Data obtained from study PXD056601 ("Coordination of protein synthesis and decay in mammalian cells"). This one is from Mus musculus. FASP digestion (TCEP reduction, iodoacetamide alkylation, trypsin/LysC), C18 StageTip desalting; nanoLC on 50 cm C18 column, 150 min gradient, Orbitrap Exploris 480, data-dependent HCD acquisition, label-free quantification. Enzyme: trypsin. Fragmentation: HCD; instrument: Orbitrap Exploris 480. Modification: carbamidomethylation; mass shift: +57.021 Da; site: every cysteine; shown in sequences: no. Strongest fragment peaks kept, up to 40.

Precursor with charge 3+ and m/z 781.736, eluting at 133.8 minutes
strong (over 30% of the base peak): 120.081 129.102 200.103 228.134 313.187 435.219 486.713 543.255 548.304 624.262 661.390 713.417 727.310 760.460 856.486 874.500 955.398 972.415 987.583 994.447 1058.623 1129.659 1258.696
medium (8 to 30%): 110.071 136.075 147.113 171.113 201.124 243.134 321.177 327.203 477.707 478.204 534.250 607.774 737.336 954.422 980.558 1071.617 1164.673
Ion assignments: 147.113 y1 +K, 321.177 y3 +SS, 435.219 y4 +N, 548.304 y5 +L, 661.390 y6 +L, 760.460 y7 +V, 874.500 y8 +N, 987.583 y9 +L, 1058.623 y10 +A, 1129.659 y11 +A, 1258.696 y12 +E, 200.103 b2 +QA, 313.187 b3 +L, 972.415 b9, 129.102 y1-H2O, 856.486 y8-H2O, 727.310 b7-NH3, 955.398 b9-NH3, 228.134 internal NL, 243.134 internal LE, 327.203 internal LNV
Match: QALMDNANNLEAALNVLLNSSK [0.99]
Intensity explained: 64%
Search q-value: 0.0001
Protein match: Tudor domain-containing protein 3 (Tdrd3, Q91W18)
Position in protein: 307-328
Protein's organism: Mus musculus
Observed mass: 2342.186 Da
Order not shown by the fragments: Q1-A2, M4-N9